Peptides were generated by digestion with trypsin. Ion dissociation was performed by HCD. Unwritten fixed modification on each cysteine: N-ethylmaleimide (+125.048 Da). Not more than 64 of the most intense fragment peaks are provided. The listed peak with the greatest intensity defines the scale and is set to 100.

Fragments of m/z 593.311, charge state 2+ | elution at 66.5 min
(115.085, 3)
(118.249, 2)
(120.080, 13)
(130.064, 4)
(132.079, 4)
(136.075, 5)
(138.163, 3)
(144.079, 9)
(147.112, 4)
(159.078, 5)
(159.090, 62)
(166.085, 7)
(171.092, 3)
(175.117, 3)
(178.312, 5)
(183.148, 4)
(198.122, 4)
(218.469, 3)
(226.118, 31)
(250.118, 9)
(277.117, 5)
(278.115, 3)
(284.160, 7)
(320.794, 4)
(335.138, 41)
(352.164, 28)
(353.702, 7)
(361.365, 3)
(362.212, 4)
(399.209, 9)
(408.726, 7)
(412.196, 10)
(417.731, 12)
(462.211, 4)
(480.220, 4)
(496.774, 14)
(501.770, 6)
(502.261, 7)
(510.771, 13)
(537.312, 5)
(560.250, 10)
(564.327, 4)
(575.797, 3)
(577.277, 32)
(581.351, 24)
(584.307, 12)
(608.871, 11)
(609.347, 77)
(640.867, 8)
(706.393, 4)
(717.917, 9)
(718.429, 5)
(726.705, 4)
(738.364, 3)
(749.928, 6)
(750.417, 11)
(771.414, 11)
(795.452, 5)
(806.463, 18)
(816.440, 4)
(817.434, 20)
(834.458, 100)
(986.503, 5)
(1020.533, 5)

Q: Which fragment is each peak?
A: 166.085 is y(1) +F | 352.164 is y(2) +W | 480.220 is y(3) +Q | 577.277 is y(4) +P | 399.209 is b(3) +QNR | 609.347 is b(5) +PI | 706.393 is b(6) +P | 353.702 is b(6) 2+ | 834.458 is b(7) +Q | 417.731 is b(7) 2+ | 1020.533 is b(8) +W | 510.771 is b(8) 2+ | 462.211 is y(3)-H2O | 560.250 is y(4)-NH3 | 816.440 is b(7)-H2O | 817.434 is b(7)-NH3 | 408.726 is b(7)-H2O 2+ | 501.770 is b(8)-H2O 2+ | 502.261 is b(8)-NH3 2+ | 581.351 is a(5) | 806.463 is a(7) | 584.307 is prec-H2O 2+ | 198.122 is internal-PQ-CO | 226.118 is internal-PQ | 412.196 is internal-PQW | 120.080 is Imm-F | 159.090 is Imm-W

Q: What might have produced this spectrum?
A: QNRPIPQWF
P(correct): 98%

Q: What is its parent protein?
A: Large ribosomal subunit protein eL39 (AAT19DRAFT_13551, A0A2T0ABY9, Rhodotorula toruloides), residues 19 to 27; it is shared, with other genes numbering 1.